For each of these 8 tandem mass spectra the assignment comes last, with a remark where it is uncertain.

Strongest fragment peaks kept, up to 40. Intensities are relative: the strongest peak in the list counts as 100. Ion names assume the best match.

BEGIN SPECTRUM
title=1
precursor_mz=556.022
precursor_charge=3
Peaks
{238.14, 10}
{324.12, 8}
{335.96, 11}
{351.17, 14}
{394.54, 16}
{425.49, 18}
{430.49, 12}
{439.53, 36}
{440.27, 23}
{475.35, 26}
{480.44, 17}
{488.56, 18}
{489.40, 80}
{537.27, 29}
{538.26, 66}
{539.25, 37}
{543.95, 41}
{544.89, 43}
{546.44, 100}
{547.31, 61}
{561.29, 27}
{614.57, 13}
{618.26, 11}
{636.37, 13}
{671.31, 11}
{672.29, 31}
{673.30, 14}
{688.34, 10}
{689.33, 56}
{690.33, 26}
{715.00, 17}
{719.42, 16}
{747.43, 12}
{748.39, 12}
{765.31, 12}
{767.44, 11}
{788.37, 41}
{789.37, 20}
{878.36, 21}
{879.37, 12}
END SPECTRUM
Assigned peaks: 238.14 = y2, 351.17 = y3, 561.29 = y5, 689.33 = y6, 788.37 = y7, 394.54 = y7(2+), 767.44 = y13(2+), 636.37 = b5, 765.31 = b6, 878.36 = b7, 440.27 = b7(2+), 489.40 = b8(2+), 715.00 = b12(2+), 671.31 = y6-H2O, 672.29 = y6-NH3, 618.26 = b5-H2O, 747.43 = b6-H2O, 480.44 = b8-H2O(2+), 673.30 = y6-NH3 M+1, 690.33 = y6 M+1, 789.37 = y7 M+1, 879.37 = b7 M+1
Sequence: K[+4.0251]K[+4.0251]ELEEIVQPIISK[+4.0251]
P(correct): 99%
Next best: none
Modified residues: a SILAC label on K1, a SILAC label on K2 and a SILAC label on K14
Explained intensity: 47%
Order not shown by the fragments: K2-E5, P10-I11, S13-K14

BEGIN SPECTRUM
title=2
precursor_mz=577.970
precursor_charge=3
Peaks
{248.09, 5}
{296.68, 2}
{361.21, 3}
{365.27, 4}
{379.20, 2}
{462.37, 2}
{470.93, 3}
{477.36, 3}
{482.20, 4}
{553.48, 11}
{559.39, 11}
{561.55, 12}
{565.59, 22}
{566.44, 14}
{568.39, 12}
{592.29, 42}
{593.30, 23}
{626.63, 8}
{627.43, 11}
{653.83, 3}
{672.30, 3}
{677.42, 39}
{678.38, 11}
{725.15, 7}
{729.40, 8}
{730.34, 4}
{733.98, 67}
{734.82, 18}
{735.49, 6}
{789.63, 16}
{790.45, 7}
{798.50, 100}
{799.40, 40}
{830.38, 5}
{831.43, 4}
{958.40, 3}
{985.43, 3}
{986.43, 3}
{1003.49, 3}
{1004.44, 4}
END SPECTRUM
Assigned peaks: 592.29 = y4, 296.68 = y4(2+), 729.40 = y5, 365.27 = y5(2+), 830.38 = y6, 958.40 = y7, 553.48 = y8(2+), 626.63 = y9(2+), 677.42 = y10(2+), 733.98 = y11(2+), 798.50 = y12(2+), 379.20 = b3, 627.43 = b5, 1003.49 = b8, 789.63 = y12-H2O(2+), 361.21 = b3-H2O, 462.37 = b4-H2O, 985.43 = b8-H2O, 730.34 = y5 M+1, 831.43 = y6 M+1
Sequence: K[+8.0142]EITFFQTHPYFR[+10.0083]
P(correct): 99%
Next best: none
Modified residues: a heavy SILAC label on K1 and a heavy SILAC label on R13
Explained intensity: 61%
Order not shown by the fragments: P10-R13

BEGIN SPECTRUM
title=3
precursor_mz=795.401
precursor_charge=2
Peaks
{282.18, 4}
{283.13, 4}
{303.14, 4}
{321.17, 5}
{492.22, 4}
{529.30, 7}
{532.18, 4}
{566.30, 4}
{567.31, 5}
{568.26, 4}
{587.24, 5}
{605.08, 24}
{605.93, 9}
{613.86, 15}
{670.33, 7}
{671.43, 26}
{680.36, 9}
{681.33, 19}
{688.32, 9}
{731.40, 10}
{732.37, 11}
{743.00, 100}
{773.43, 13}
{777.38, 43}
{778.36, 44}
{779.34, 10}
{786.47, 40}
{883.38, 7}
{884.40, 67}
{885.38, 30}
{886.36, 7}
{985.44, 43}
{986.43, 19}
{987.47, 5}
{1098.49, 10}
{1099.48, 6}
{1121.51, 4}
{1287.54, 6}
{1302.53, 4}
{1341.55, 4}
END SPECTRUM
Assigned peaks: 529.30 = y4, 884.40 = y7, 985.44 = y8, 1098.49 = y9, 613.86 = y10(2+), 1341.55 = y11, 671.43 = y11(2+), 492.22 = b4, 605.08 = b5, 587.24 = b5-H2O, 688.32 = b6-H2O, 786.47 = precursor-H2O(2+), 605.93 = b5 M+1, 885.38 = y7 M+1, 986.43 = y8 M+1, 1099.48 = y9 M+1
Sequence: TFDQLTPEESK[+4.0251]ER[+6.0201]
P(correct): 90%
Next best: none
Modified residues: a SILAC label on K11 and a heavy SILAC label on R13
Explained intensity: 49%
Order not shown by the fragments: T1-F2, P7-E9, S10-R13

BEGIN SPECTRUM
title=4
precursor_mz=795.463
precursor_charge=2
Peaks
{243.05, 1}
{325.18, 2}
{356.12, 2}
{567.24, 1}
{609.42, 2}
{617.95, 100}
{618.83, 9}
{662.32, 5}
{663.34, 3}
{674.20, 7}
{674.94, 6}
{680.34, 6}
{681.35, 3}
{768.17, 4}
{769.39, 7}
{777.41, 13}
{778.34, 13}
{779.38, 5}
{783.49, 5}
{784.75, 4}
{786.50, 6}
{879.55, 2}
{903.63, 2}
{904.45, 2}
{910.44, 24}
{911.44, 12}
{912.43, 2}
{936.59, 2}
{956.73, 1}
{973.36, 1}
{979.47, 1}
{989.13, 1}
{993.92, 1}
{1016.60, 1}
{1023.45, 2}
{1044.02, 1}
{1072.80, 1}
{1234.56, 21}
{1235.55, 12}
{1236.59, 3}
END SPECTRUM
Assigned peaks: 910.44 = y7, 1023.45 = y8, 1234.56 = y10, 617.95 = y10(2+), 674.20 = y11(2+), 243.05 = b2, 356.12 = b3, 567.24 = b5, 680.34 = b6, 777.41 = b7, 662.32 = b6-H2O, 786.50 = precursor-H2O(2+), 681.35 = b6 M+1, 911.44 = y7 M+1, 1235.55 = y10 M+1
Sequence: ELIPNIPFQMLLR[+6.0201]
P(correct): 85%
Next best: none
Modified residues: a heavy SILAC label on R13
Explained intensity: 72%
Order not shown by the fragments: E1-L2, P4-N5, F8-R13

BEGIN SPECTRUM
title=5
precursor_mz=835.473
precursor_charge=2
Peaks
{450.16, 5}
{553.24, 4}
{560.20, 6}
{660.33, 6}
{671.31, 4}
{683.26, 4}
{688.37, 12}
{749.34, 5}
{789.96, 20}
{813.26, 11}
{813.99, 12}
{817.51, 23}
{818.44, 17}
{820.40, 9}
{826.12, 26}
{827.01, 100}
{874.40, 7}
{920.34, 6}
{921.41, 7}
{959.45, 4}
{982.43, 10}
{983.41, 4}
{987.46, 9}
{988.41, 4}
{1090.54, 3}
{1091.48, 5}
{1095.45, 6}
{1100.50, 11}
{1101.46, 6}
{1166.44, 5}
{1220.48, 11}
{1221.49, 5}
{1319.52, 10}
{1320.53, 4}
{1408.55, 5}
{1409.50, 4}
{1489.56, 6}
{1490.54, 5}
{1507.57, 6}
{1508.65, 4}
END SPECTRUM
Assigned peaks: 683.26 = y6, 982.43 = y8, 1095.45 = y9, 1166.44 = y10, 1408.55 = y12, 1507.57 = y13, 688.37 = b6, 874.40 = b7, 987.46 = b8, 1100.50 = b9, 553.24 = y5-NH3, 671.31 = b6-NH3, 660.33 = a6, 959.45 = a8, 826.12 = precursor-H2O(2+), 983.41 = y8 M+1, 988.41 = b8 M+1, 1101.46 = b9 M+1, 1409.50 = y12 M+1, 1508.65 = y13 M+1
Sequence: R[+6.0201]VNQAIWLLC[+57.0215]TGAR[+6.0201]
P(correct): 99%
Next best: none
Modified residues: a heavy SILAC label on R1, carbamidomethylation on C10 and a heavy SILAC label on R14
Explained intensity: 34%
Order not shown by the fragments: N3-Q4, C10-R14

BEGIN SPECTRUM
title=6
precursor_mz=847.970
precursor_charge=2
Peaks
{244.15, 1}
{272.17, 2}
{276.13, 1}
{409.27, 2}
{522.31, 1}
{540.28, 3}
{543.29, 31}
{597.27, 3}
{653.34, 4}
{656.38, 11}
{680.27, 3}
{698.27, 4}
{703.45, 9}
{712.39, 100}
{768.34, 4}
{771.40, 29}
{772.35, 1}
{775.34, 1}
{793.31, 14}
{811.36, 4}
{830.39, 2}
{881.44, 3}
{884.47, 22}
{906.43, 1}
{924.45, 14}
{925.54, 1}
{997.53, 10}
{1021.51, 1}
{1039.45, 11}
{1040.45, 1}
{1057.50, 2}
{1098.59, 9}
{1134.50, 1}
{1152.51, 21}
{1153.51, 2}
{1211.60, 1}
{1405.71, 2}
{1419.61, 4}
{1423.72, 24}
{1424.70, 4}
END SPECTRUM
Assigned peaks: 276.13 = y2, 543.29 = y5, 656.38 = y6, 771.40 = y7, 884.47 = y8, 997.53 = y9, 1098.59 = y10, 1423.72 = y13, 712.39 = y13(2+), 597.27 = b5, 698.27 = b6, 811.36 = b7, 924.45 = b8, 1039.45 = b9, 1152.51 = b10, 1419.61 = b13, 1405.71 = y13-H2O, 703.45 = y13-H2O(2+), 680.27 = b6-H2O, 793.31 = b7-H2O, 906.43 = b8-H2O, 1021.51 = b9-H2O, 1134.50 = b10-H2O, 772.35 = y7 M+1, 925.54 = b8 M+1, 1040.45 = b9 M+1, 1153.51 = b10 M+1, 1424.70 = y13 M+1
Sequence: [+57.0215]-DVPDLTLIDLPGITR
P(correct): 50%
Next best: D[+57.0215]VPDLTLIDLPGITR (20%)
Positional isomers that this scan does not fully resolve.

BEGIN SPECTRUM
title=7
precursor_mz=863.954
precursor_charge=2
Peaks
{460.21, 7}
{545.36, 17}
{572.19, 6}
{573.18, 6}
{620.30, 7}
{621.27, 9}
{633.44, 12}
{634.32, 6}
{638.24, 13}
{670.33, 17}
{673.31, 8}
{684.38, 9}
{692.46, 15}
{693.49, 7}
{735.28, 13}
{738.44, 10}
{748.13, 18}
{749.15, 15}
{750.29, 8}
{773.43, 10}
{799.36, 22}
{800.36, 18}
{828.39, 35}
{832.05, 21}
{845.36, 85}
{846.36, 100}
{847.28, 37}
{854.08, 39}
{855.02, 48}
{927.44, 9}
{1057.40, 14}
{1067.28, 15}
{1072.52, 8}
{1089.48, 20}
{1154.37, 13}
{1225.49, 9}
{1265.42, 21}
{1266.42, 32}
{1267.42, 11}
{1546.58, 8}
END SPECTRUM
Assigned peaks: 670.33 = y6, 799.36 = y7, 927.44 = y8, 1089.48 = y9, 545.36 = y9(2+), 638.24 = b6, 800.36 = b7, 1057.40 = b9, 738.44 = b13(2+), 1546.58 = b14, 1072.52 = y9-NH3, 620.30 = b6-H2O, 621.27 = b6-NH3, 855.02 = precursor-H2O(2+)
Sequence: SHQGLDR[+6.0201]QELSFAAR[+6.0201]
P(correct): 90%
Next best: none
Modified residues: a heavy SILAC label on R7 and a heavy SILAC label on R15
Explained intensity: 28%
Order not shown by the fragments: S1-D6, L10-A13

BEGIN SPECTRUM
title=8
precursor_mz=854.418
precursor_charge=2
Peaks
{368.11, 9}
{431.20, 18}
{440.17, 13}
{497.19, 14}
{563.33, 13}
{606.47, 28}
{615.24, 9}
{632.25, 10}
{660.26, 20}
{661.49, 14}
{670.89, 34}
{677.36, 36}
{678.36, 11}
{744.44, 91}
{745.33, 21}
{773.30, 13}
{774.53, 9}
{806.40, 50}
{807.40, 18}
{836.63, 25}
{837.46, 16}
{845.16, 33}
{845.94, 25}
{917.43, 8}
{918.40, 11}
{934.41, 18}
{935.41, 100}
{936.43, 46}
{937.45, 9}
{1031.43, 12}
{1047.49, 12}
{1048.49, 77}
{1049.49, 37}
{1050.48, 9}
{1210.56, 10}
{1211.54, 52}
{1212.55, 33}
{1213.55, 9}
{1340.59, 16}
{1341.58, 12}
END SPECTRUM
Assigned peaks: 431.20 = y3, 563.33 = y4, 677.36 = y5, 806.40 = y6, 935.41 = y7, 1048.49 = y8, 1211.54 = y9, 606.47 = y9(2+), 1340.59 = y10, 670.89 = y10(2+), 744.44 = y11(2+), 368.11 = b3, 497.19 = b4, 660.26 = b5, 773.30 = b6, 1031.43 = b8, 917.43 = y7-H2O, 918.40 = y7-NH3, 632.25 = a5, 845.16 = precursor-H2O(2+), 678.36 = y5 M+1, 807.40 = y6 M+1, 936.43 = y7 M+1, 1049.49 = y8 M+1, 1212.55 = y9 M+1, 1341.58 = y10 M+1
Sequence: GYFEYIEENK[+4.0251]YSR[+6.0201]
P(correct): 99%
Next best: none
Modified residues: a SILAC label on K10 and a heavy SILAC label on R13
Explained intensity: 80%
Order not shown by the fragments: G1-Y2, Y11-R13

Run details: The analysed material came from Homo sapiens. The study searches for cellular proteins that bind the interferon-induced antiviral protein MX2 in human 293T cells. Tagged MX2, MX1, the MX2 R11-13A mutant, GFP or GFP fused to the MX2 amino-terminal domain, or empty vector were over-expressed in cells labelled by 3-plex SILAC, affinity purified, pooled and compared by binding protein ratios. Peptides were produced with trypsin as the protease. Analysis was carried out on LTQ Orbitrap Velos. MS2 resolution: low (0.5 m/z tolerance).